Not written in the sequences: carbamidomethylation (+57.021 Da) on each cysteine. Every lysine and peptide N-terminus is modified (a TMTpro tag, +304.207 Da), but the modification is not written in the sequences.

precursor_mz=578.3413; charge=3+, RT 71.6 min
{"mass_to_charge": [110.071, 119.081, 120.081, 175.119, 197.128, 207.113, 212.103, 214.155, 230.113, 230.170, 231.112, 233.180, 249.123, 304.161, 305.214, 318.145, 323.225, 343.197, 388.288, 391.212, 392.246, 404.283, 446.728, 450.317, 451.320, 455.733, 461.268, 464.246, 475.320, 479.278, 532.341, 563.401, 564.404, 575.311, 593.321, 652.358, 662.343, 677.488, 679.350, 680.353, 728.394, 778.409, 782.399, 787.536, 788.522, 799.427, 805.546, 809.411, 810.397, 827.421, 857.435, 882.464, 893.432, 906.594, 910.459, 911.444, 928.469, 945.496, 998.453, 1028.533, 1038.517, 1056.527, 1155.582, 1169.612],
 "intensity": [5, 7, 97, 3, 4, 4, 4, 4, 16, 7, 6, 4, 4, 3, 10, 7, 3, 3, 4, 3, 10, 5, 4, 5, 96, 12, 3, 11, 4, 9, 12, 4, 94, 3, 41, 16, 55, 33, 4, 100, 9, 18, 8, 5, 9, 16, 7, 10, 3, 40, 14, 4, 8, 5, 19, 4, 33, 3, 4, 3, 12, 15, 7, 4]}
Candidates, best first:
* SSNSFTQLLK - 0.99
Chemical formula: C65[13C]14H131N15[15N]4O23 | Precursor error: +0.3 ppm | Bond coverage: 9 of 9 | Observed mass: 1732.002 Da | Termini: one end was not made by the enzyme | Order taken from the database: none
Interpreted peaks:
Imm-F: 120.081
int(TQ-H2O): 212.103
int(TQ): 230.113
int(FT-H2O): 231.112
int(FT): 249.123
tag ion: 305.214
int(TQL): 343.197
b1: 392.246
y1: 451.320
b2-H2O: 461.268
b2: 479.278
y2: 564.404
b3-H2O: 575.311
b3: 593.321
a4: 652.358
b4-H2O: 662.343
y3: 677.488
b4: 680.353
y4-H2O: 787.536
y4-NH3: 788.522
a5: 799.427
y4: 805.546
b5-H2O: 809.411
b5-NH3: 810.397
b5: 827.421
y5: 906.594
b6-H2O: 910.459
b6-NH3: 911.444
b6: 928.469
a7: 1028.533
b7-H2O: 1038.517
b7: 1056.527
b8: 1169.612

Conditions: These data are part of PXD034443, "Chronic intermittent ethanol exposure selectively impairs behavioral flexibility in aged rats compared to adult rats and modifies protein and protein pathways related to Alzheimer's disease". The sample was obtained from Rattus norvegicus. Experimental condition: material: hippocampus; time: aged (70 weeks old at start); tmt mix: ethanol gavage and water gavage rats; fraction: 15. Cleavage enzyme: trypsin. Source instrument: Q Exactive HF.